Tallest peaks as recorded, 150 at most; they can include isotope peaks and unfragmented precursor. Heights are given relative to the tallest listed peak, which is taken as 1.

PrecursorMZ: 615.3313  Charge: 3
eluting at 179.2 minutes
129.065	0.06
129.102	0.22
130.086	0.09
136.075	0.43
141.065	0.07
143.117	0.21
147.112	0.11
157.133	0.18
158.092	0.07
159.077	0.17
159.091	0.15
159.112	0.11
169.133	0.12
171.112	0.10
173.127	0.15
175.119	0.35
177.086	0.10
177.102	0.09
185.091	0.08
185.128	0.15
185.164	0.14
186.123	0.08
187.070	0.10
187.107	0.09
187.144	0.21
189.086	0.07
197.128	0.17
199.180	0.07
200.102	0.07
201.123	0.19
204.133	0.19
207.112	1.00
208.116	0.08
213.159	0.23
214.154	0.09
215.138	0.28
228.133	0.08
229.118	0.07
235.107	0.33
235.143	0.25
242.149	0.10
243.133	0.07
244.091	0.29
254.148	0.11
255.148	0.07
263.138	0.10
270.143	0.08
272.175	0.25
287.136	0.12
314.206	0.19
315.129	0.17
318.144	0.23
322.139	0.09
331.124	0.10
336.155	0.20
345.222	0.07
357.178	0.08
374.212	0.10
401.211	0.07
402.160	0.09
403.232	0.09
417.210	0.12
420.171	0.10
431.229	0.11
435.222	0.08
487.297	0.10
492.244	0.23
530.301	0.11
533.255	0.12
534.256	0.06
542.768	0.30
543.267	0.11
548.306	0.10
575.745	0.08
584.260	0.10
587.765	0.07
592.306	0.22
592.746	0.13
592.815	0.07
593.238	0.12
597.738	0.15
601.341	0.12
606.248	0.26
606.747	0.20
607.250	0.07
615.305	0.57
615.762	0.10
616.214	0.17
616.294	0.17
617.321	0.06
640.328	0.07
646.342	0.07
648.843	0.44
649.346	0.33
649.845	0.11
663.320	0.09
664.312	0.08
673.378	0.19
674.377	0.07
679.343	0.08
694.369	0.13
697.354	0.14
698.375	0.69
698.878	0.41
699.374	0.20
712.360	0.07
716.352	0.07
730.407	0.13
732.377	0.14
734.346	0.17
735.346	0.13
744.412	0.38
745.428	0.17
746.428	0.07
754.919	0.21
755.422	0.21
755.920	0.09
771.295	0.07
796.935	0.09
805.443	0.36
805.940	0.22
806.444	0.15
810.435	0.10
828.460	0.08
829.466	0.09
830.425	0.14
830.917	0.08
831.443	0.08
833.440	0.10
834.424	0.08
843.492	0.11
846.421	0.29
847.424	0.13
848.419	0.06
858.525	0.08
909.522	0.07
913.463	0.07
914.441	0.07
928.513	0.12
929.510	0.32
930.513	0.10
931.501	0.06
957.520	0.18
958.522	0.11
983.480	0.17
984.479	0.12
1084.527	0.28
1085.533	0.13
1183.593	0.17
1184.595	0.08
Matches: {"SFTIVIVTHNMQQAVR": 0.99}
Elemental formula: C81H134N24O23S | Explained intensity: 39% | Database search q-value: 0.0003 | Neutral mass: 1842.972 Da | Residues whose order the peaks leave open: S1-F2, A14-V15
Labelled peaks:
207.112,a2
698.375,y12++
648.843,y11++
698.878,y12++ iso1
805.443,y14++
175.119,y1
649.346,y11++ iso1
235.107,b2
542.768,y9++
846.421,y7
1084.527,y9
318.144,b3-H2O
492.244,y8++
805.940,y14++ iso1
592.306,y10++
754.919,y13++
755.422,y13++ iso1
336.155,b3
699.374,y12++ iso2
314.206,internal TIV
1183.593,y10
983.480,y8
806.444,y14++ iso2
732.377,y6
847.424,y7 iso1
1085.533,y9 iso1
984.479,y8 iso1
601.341,y5
431.229,b4-H2O
543.267,y9++ iso1
649.845,y11++ iso2
843.492,b8-H2O
548.306,b5
755.920,y13++ iso2
796.935,y14-NH3++
208.116,a2 iso1
1184.595,y10 iso1
640.328,y11-NH3++
345.222,y3
158.092,y1-NH3

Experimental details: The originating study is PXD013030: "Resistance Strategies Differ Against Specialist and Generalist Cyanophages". The sample: organism: Synechococcus; treatment: cyanophage infection. The protease here was trypsin. Fragment spectra were generated by HCD and measured on Q Exactive.